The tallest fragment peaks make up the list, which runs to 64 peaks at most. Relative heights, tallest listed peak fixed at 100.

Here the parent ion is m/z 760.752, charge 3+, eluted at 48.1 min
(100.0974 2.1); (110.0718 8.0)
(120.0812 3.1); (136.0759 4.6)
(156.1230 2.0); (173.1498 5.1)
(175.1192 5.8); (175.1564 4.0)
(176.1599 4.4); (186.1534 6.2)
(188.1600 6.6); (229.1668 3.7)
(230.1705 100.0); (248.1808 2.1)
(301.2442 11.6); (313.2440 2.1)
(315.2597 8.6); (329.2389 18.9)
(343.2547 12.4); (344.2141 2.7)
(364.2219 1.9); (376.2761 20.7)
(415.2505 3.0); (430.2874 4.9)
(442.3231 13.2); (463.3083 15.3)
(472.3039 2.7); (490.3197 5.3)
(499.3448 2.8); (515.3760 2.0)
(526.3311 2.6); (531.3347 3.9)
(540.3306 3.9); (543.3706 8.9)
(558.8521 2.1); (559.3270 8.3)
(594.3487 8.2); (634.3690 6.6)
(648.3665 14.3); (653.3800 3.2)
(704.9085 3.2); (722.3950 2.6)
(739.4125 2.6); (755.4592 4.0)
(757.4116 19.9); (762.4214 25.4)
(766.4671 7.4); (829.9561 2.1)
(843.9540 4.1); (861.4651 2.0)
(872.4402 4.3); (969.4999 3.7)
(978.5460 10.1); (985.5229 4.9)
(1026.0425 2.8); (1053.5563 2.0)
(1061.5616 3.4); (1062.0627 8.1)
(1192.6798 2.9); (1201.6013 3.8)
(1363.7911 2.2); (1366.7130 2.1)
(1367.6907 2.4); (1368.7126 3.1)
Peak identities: {"230.1705": "intact tag", "762.4214": "b9(2+)", "376.2761": "y1", "757.4116": "y4", "463.3083": "y2", "648.3665": "b7(2+)", "343.2547": "b1", "315.2597": "a1", "559.3270": "b3", "594.3487": "y3", "985.5229": "y6", "430.2874": "b2", "136.0759": "Y immonium", "872.4402": "y5", "843.9540": "b10(2+)", "531.3347": "a3", "540.3306": "b5(2+)", "1201.6013": "y8", "969.4999": "y12(2+)", "704.9085": "b8(2+)", "722.3950": "b4", "861.4651": "y10(2+)"}
Proposed peptides:
#1 (+229.16)-LSEYK(+229.16)SELDYMSK(+229.16) (99%)
Modifications: a TMT 6/10/11-plex tag on the N-terminus, a TMT 6/10/11-plex tag on K5 and a TMT 6/10/11-plex tag on K13; Formula: C94[13C]12H169N18[15N]3O31S; Theoretical neutral mass: 2279.2328 Da; Cleavages seen: 11 of 12; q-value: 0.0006; From protein: Titin (Ttn, A2ASS6); Protein positions: 34004-34016; Neutral mass: 2279.234 Da; Residues whose order the peaks leave open: S6-E7

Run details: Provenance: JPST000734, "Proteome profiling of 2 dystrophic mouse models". Sample from Mus musculus. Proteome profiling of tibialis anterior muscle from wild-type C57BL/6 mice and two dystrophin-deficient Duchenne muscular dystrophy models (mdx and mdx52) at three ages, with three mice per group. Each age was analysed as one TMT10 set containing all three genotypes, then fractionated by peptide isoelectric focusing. Sample conditions: strain: C57BL/6 background; material: tibialis anterior muscle; health: mixed: healthy and Duchenne muscular dystrophy models; time: 16 weeks of age; multiplexed genotypes: wild type, mdx, mdx52 (3 mice each); fraction: IEF fraction 60. Digestion was done with trypsin. Precursors were fragmented using HCD; instrument: Q Exactive.